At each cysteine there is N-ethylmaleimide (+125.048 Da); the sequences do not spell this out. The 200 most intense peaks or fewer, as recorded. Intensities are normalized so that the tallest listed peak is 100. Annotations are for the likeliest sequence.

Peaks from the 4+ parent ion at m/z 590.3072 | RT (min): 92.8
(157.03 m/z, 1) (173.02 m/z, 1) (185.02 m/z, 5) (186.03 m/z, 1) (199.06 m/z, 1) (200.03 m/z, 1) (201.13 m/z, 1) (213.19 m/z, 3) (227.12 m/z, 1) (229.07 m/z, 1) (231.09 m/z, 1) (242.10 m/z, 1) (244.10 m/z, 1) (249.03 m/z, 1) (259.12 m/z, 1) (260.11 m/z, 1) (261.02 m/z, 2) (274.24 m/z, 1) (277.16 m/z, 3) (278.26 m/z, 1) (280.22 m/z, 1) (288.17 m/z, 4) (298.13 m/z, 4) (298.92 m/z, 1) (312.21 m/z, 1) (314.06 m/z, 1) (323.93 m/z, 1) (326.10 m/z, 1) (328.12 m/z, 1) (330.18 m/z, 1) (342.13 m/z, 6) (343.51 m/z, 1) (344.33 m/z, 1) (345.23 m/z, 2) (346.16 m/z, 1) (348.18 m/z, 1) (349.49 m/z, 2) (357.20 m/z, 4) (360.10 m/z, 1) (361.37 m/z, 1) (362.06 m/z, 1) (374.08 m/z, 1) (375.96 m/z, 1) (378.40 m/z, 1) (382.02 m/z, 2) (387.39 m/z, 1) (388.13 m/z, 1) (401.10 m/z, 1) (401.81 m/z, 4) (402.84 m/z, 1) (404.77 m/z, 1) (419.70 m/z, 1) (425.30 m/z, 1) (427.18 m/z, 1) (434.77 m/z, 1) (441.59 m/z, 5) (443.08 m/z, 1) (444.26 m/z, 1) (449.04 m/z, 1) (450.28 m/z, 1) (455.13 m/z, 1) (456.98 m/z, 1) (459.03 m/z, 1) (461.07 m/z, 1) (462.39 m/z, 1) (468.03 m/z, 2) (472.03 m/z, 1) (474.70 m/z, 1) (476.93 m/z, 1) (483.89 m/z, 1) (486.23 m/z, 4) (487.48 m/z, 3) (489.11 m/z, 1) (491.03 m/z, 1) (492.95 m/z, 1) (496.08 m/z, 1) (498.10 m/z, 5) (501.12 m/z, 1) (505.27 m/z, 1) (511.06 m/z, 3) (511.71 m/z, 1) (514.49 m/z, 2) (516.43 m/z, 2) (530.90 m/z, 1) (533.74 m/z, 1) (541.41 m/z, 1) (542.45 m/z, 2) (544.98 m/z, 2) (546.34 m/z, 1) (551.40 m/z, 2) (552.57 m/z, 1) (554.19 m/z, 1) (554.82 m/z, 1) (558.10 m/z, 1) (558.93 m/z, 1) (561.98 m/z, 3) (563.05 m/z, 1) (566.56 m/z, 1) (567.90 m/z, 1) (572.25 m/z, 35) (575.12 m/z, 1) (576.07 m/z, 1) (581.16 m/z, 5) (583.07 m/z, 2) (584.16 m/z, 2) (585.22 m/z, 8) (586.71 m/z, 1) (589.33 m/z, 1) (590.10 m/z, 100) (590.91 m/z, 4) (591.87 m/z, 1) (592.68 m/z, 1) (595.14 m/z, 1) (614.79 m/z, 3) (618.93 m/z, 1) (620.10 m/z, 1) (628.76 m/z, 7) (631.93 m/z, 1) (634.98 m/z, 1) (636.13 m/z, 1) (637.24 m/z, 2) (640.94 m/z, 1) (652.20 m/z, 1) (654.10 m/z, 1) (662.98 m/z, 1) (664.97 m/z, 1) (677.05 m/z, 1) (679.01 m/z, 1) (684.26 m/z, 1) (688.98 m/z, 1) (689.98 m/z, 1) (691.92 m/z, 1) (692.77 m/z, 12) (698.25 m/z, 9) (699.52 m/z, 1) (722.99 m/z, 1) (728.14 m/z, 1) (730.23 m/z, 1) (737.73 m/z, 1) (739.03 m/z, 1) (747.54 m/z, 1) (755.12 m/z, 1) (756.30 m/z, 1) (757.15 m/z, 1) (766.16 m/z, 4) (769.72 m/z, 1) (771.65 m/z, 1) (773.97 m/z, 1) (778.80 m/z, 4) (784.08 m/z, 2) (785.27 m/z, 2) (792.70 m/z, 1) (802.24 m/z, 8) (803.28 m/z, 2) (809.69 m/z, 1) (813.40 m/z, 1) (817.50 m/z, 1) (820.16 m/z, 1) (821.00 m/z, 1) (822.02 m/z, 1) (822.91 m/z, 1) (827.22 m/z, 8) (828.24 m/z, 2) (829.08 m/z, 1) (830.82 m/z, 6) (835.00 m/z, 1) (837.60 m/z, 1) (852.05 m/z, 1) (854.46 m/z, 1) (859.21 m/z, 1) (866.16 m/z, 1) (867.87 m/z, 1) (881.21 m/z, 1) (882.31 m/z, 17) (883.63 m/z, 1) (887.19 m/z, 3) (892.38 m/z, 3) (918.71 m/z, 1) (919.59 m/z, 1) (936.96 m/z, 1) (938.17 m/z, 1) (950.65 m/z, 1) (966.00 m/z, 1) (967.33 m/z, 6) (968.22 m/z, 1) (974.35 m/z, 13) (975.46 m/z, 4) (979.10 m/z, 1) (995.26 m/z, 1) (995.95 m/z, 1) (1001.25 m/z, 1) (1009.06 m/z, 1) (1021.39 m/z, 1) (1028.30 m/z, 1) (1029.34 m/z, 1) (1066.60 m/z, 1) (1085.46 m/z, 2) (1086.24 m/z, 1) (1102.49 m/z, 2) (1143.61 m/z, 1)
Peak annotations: 357.20 y3 +PLK, 486.23 y4 +E, 585.22 y5 +V, 698.25 y6 +L, 827.22 y7 +E, 974.35 y8 +F, 1102.49 y9 +Q, 778.80 y13++, 892.38 y16++ +GGL, 362.06 b3 +SHH, 575.12 b5 +NV, 288.17 b5++, 802.24 b8 +GGL, 401.81 b8++, 572.25 b11++ +PED, 628.76 b12++ +L, 692.77 b13++ +Q, 766.16 b14++ +F, 830.82 b15++ +E, 887.19 b16++ +L, 882.31 b9-NH3, 803.28 b8 13C, 828.24 y7 13C, 975.46 y8 13C
Shortlist:
  SHHNVGGLPEDLQFELVEPLK, confident, 99%
PTMs: none | Formula: C106H164N28O33 | Calculated mass: 2357.2016 Da | Backbone bonds with an ion: 11 of 20 | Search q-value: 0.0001 | Measured neutral mass: 2357.200 Da | Order not fixed by the main ion series: S1-H3, N4-V5, G6-L8, P9-D11, P19-K21

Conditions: Peptides were generated by digestion with trypsin. Fragmentation: HCD; instrument: Orbitrap Fusion Lumos. Fragment masses are of low resolution, good to about 0.5 m/z.